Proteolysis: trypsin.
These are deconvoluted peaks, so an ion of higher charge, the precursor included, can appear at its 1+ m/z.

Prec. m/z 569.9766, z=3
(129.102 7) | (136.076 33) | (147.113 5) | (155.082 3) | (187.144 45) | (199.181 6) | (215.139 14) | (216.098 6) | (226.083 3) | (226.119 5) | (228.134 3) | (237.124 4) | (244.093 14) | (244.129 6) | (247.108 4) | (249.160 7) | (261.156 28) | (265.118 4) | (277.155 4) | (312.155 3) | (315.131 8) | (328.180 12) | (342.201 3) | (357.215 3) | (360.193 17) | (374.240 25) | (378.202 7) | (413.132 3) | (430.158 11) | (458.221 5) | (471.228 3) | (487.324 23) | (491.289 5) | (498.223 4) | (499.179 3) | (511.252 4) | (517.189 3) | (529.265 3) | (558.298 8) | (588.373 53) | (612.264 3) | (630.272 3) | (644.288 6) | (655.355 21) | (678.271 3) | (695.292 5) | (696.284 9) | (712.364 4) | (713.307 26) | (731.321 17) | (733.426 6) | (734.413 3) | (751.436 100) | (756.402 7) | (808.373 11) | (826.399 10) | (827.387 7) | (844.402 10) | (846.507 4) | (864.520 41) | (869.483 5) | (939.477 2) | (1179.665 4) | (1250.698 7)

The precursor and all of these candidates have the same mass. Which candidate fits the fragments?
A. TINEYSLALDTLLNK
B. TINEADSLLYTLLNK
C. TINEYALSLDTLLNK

B fits best.

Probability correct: 99%
Fragment matches: [(147.11, "y1"), (261.16, "y2"), (374.24, "y3"), (487.32, "y4"), (588.37, "y5"), (751.44, "y6"), (864.52, "y7"), (1179.67, "y10"), (1250.70, "y11"), (215.14, "b2"), (458.22, "b4"), (529.27, "b5"), (644.29, "b6"), (731.32, "b7"), (844.40, "b8"), (129.10, "y1-H2O"), (244.13, "y2-NH3"), (357.22, "y3-NH3"), (733.43, "y6-H2O"), (734.41, "y6-NH3"), (846.51, "y7-H2O"), (312.16, "b3-NH3"), (511.25, "b5-H2O"), (713.31, "b7-H2O"), (826.40, "b8-H2O"), (827.39, "b8-NH3"), (939.48, "b9-H2O"), (187.14, "a2"), (216.10, "internal-NE-CO"), (226.08, "internal-NE-H2O"), (228.13, "internal-IN"), (237.12, "internal-YT-CO"), (244.09, "internal-NE"), (247.11, "internal-YT-H2O"), (249.16, "internal-LY-CO"), (265.12, "internal-YT"), (277.16, "internal-LY"), (315.13, "internal-NEA"), (360.19, "internal-LYT-H2O"), (378.20, "internal-LYT"), (430.16, "internal-NEAD"), (491.29, "internal-LLYT"), (136.08, "imm(Y)")]